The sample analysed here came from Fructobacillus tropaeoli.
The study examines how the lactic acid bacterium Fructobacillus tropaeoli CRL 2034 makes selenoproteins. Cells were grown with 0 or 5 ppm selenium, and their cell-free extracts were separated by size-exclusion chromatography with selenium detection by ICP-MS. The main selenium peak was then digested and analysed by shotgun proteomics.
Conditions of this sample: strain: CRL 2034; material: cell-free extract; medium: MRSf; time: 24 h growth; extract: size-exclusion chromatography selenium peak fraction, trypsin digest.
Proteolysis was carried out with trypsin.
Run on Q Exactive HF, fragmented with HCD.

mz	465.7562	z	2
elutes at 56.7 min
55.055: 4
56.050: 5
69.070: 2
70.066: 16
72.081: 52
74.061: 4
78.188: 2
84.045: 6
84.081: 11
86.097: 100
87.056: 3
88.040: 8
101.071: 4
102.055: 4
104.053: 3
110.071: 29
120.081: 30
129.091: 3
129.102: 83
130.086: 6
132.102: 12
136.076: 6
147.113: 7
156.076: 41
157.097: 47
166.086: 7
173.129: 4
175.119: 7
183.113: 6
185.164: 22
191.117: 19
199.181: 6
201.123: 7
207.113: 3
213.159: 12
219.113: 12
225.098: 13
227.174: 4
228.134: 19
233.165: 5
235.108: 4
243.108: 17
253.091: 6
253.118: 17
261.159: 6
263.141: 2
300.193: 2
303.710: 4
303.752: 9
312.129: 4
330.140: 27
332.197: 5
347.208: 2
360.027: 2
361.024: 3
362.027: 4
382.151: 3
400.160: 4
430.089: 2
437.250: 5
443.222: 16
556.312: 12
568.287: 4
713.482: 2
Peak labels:
mz,ion
72.081,immonium V
86.097,immonium L/I
110.071,immonium H
120.081,immonium F
129.102,a2
156.076,y1
157.097,b2
173.129,int. IS-CO
183.113,int. IS-H2O
191.117,int. AF-CO
199.181,int. LI-CO
201.123,int. IS
219.113,int. AF
225.098,y2-H2O
227.174,int. LI
228.134,b3
233.165,int. FL-CO
243.108,y2
261.159,int. FL
312.129,y3-H2O
330.140,y3
332.197,int. AFL
443.222,y4
556.312,y5
Best hit: GVAFLISSH
Conf.: confident
Not ruled out: n/a
Modified residues: none | Formula: C43H67N11O12 | Precursor mass error: +0.8 ppm | Explained intensity: 71% | Bond coverage: 7 of 8 | Protein: ABC transporter ATP-binding protein (FTRO_0070210, A0A3F3HC81) | Residues: 181-189 | Organism: Fructobacillus tropaeoli | Measured neutral mass: 929.498 Da | Stretches of unproven order: G1-V2